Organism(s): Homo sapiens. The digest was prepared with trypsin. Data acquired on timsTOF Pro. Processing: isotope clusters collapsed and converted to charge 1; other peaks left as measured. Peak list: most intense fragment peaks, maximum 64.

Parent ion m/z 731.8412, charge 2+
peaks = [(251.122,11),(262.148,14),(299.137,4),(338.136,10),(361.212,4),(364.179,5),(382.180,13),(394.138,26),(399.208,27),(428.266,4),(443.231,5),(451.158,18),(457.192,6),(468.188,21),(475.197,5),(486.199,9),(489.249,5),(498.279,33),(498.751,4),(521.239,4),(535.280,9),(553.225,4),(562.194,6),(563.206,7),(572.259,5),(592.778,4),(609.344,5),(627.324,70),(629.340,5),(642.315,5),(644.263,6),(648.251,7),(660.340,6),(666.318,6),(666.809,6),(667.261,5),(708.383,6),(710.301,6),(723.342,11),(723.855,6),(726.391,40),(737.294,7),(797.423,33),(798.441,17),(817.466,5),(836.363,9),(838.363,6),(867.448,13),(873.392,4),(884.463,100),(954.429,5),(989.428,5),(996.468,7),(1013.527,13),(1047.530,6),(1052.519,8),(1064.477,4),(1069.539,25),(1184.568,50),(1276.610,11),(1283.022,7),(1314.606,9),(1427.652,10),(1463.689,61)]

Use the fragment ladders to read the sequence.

With a charge of 2+, the precursor at m/z 731.8412 amounts to 1461.668 Da as a neutral molecule.

With water plus a proton (19.018) as the starting point, the y ladder from the C-terminus reads:
y2 262.148: +243.130 = a gap, perhaps D + K, or R + S
y3 399.208: +137.060 = H
y4 498.279: +99.071 = V
y5 627.324: +129.045 = E
y6 726.391: +99.067 = V
y7 797.423: +71.032 = A
y8 884.463: +87.040 = S
y10 1069.539: +185.076 = a gap, perhaps A + N, or G + Q
y11 1184.568: +115.029 = D
Taking the last y ion from MH+ leaves 278.11 = a gap, perhaps D + Y, or F + M

b ladder from the N-terminus, baseline proton = 1.007:
b(n) 394.138: +393.131 = an unread stretch
b(n) 451.158: +57.020 = G
b(n) 737.294: +286.136 = an unread stretch
b(n) 836.363: +99.069 = V
b(n) 1064.477: +228.114 = a gap, perhaps D + L/I, or E + V
Last b ion to MH+ minus water: 380.19 = an unread stretch

The complement of y 884.463 lies 128.06 from b 451.158: Q

Combined: <278.11>DGQSAVEVH<243.130>. These steps give only the mass of each gap.

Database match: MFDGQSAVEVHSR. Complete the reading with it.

- MF: calculated 278.109, observed 278.11
- SR: calculated 243.133, observed 243.130
Its calculated mass is 1461.667 Da, and the precursor gives 1461.668.

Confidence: 0.99
Labelled peaks:
- 262.148: y2+
- 399.208: y3+
- 498.279: y4+
- 627.324: y5+
- 726.391: y6+
- 797.423: y7+
- 884.463: y8+
- 1069.539: y10+
- 535.280: y10++
- 1184.568: y11+
- 592.778: y11++
- 666.318: y12++
- 394.138: b3+
- 451.158: b4+
- 737.294: b7+
- 836.363: b8+
- 1064.477: b10+
- 382.180: y3-NH3+
- 708.383: y6-H2O+
- 867.448: y8-NH3+
- 1052.519: y10-NH3+
- 1314.606: y12-NH3+
- 562.194: b5-NH3+
- 648.251: b6-H2O+
- 251.122: a2+